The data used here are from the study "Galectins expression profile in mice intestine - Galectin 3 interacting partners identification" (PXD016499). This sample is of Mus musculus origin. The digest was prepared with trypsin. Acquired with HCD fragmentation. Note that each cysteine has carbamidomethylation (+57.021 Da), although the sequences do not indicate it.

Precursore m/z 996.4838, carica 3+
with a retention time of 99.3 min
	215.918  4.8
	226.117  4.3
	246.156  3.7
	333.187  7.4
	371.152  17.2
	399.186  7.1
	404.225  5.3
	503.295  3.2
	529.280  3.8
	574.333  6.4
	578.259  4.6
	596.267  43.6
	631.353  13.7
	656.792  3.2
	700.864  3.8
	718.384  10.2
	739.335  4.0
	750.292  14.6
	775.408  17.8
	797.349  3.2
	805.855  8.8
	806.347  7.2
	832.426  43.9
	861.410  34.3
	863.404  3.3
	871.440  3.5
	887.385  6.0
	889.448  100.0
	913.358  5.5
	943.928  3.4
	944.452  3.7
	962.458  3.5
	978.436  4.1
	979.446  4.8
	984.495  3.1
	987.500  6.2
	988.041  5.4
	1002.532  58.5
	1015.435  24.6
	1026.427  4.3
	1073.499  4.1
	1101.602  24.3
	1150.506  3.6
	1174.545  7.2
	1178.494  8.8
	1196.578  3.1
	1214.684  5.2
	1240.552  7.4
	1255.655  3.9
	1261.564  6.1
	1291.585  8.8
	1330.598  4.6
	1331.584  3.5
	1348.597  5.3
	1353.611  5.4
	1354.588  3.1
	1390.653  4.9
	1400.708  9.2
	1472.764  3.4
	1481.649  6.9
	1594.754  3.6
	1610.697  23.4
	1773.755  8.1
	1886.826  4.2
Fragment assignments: y2 at 246.156; y3 at 333.187; y4 at 404.225; y6 at 574.333; y7 at 631.353; y8 at 718.384; y9 at 775.408; y10 at 832.426; y11 at 889.448; y12 at 1002.532; y13 at 1101.602; y14 at 1214.684; b4 at 371.152; b6 at 596.267; b9 at 861.410; b12 at 1174.545; b13 at 1261.564; b14 at 1348.597; b16 at 1610.697; b17 at 1773.755; y11-H2O at 871.440; b6-H2O at 578.259; b14-H2O at 1330.598; b14-NH3 at 1331.584; internal-PQ at 226.117
Match: SPGEPQPPAPDTSSFDYLVIGGGSGGLASAR, probability 95%
Error: -0.4 ppm
Explained intensity: 68%
Backbone bonds with an ion: 19 of 30
Source protein: Glutathione reductase, mitochondrial (Gsr, P47791)
Termini: one end was not made by the enzyme